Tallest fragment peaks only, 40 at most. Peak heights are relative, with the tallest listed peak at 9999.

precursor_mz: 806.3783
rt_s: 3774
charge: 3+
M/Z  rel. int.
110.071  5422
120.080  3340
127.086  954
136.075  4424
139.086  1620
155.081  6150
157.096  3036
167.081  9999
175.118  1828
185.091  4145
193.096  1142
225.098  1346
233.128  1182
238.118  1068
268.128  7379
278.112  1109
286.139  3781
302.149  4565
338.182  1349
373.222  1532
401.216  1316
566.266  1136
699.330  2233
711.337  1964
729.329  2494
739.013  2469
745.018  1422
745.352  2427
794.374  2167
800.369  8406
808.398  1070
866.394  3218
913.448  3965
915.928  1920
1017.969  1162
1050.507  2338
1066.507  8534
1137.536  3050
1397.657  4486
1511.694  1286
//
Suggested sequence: PSTPGFVGYNPYSHLAYNNYR
Estimated confidence: 99%
Chemical formula: C112H153N29O32 | Calculated mass: 2416.1236 Da | Mass error: -4.4 ppm | Intensity explained: 90% | Backbone bonds with an ion: 15 of 20 | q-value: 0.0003 | Source protein: SWI/SNF-related matrix-associated actin-dependent regulator of chromatin subfamily E member 1 (SMARCE1, Q969G3) | Observed mass: 2416.113 Da | Specificity: one end was not made by the enzyme
Peak assignments:
175.118	y1
338.182	y2
566.266	y4
729.329	y5
800.369	y6
913.448	y7
1050.507	y8
1137.536	y9
1397.657	y11
699.330	y11^2
1511.694	y12
866.394	y14^2
915.928	y15^2
1017.969	y17^2
1066.507	y18^2
711.337	y18^3
745.018	y19^3
185.091	b2
286.139	b3
167.081	b2-18
268.128	b3-18
157.096	a2
127.086	int. PG-28
155.081	int. PG
225.098	int. SH
278.112	int. YN
302.149	int. PGF
401.216	int. PGFV
110.071	immonium H
120.080	immonium F
136.075	immonium Y
745.352	y19^3 isotope

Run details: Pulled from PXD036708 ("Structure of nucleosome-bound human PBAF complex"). Source organism: Homo sapiens. Experimental condition: strain: Expi293F; material: purified recombinant PBAF complex bound to acetylated nucleosome; treatment: DSS cross-linking with ADP-BeF3. Enzyme: trypsin. Mass spectrometer Q Exactive, fragmentation HCD.